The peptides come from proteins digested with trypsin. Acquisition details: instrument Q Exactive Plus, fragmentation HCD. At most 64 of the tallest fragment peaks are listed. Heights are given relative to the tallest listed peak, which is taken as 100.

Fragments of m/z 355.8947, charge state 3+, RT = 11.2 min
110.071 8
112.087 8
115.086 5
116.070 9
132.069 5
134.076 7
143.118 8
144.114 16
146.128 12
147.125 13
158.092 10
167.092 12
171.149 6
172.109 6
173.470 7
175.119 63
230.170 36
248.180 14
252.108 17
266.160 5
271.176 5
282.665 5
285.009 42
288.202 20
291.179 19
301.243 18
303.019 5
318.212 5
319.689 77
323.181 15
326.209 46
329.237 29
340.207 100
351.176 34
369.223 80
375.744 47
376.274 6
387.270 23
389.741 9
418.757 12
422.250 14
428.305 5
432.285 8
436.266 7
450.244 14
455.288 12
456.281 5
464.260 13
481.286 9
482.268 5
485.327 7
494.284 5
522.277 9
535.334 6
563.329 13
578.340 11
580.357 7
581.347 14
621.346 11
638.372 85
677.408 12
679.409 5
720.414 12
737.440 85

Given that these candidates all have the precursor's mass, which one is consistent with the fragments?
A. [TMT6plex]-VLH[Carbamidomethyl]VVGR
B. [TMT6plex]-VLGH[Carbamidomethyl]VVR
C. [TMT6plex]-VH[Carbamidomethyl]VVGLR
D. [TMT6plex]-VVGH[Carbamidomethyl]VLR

D fits best.

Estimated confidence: 90%
Annotated peaks: y(1) 175.119; y(2) 288.202; y(3) 387.270; y(4) 581.347; y(4)(2+) 291.179; y(5) 638.372; y(5)(2+) 319.689; y(6) 737.440; y(6)(2+) 369.223; b(1) 329.237; b(2) 428.305; b(3) 485.327; b(4) 679.409; b(4)(2+) 340.207; b(5)(2+) 389.741; y(1)-NH3 158.092; y(2)-NH3 271.176; y(4)-NH3(2+) 282.665; y(5)-NH3 621.346; y(6)-NH3 720.414; a(1) 301.243; internal GH[Carbamidomethyl] 252.108; internal VGH[Carbamidomethyl] 351.176; internal VGH[Carbamidomethyl]V 450.244; internal GH[Carbamidomethyl]VL 464.260; immonium H 110.071; immonium R-NH3 112.087; whole tag 230.170